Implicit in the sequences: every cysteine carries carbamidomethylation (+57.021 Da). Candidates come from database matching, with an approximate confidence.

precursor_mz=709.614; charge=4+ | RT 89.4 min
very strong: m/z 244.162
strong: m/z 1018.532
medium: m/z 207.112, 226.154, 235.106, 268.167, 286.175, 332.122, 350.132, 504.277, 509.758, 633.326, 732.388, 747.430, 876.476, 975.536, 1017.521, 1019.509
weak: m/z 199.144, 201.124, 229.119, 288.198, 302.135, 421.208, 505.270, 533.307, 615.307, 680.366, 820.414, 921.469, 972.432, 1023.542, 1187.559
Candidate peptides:
#1 FSDVAGAEEEKQELVEVVEFLKDPK | 90%
Modifications: none
Elemental formula: C127H199N29O44
Bond coverage: 6 of 24
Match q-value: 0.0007
Protein's organism: Streptococcus pneumoniae
Neutral mass: 2834.427 Da
Order taken from the database: F1-S2, V4-V17, F20-D23, P24-K25
Annotation:
y2	244.162
y6	747.430
y7	876.476
y8	975.536
b2	235.106
b3	350.132
y2-H2O	226.154
b3-H2O	332.122
a2	207.112
internal FLKD	504.277

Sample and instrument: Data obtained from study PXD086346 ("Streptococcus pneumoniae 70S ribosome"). In terms of species, the sample is from Streptococcus pneumoniae TIGR4. Experimental condition: strain: TIGR4; material: purified 70S ribosome; genotype: wild type; extract: in-gel trypsin digest, three gel slices. Digestion enzyme: trypsin. Mass spectrometer: Q Exactive HF.